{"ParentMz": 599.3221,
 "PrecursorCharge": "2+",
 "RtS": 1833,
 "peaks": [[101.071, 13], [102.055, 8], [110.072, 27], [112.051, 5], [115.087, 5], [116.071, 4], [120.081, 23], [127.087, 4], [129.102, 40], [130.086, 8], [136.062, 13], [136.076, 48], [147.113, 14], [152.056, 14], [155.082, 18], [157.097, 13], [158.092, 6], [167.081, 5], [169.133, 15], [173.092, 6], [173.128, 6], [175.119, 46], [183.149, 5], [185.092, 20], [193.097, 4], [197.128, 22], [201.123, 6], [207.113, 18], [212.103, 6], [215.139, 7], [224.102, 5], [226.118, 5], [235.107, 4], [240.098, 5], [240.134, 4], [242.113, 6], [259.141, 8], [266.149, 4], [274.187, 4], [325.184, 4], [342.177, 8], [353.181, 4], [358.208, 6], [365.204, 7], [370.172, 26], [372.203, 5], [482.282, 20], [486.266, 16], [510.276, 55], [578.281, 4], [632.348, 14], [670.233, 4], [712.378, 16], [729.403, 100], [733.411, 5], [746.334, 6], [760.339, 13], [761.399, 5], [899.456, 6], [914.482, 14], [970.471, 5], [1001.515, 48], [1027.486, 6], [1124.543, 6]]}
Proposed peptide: VPSGQPPNFVR 99%
Mods: none | Elemental formula: C54H84N16O15 | Mass error: -0.5 ppm | Organism: Homo sapiens | Precursor neutral mass: 1196.630 Da | Order not shown by the fragments: V1-P2, G4-Q5, P7-F9
Peak identities:
  175.12 y1
  274.19 y2
  632.35 y5
  729.40 y6
  365.20 y6++
  914.48 y8
  1001.52 y9
  197.13 b2
  158.09 y1-NH3
  712.38 y6-NH3
  266.15 b3-H2O
  169.13 a2
  224.10 internal PSG-H2O
  242.11 internal PSG
  370.17 internal PSGQ
  101.07 imm Q
  120.08 imm F

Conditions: Taxonomy: Homo sapiens. Sample conditions: strain: primary human umbilical vein endothelial cells (HUVEC); material: cells; extract: nuclear protein fraction; treatment: untreated control; method: Q Exactive, data-dependent label-free. The digest was prepared with trypsin. Dissociation method: HCD.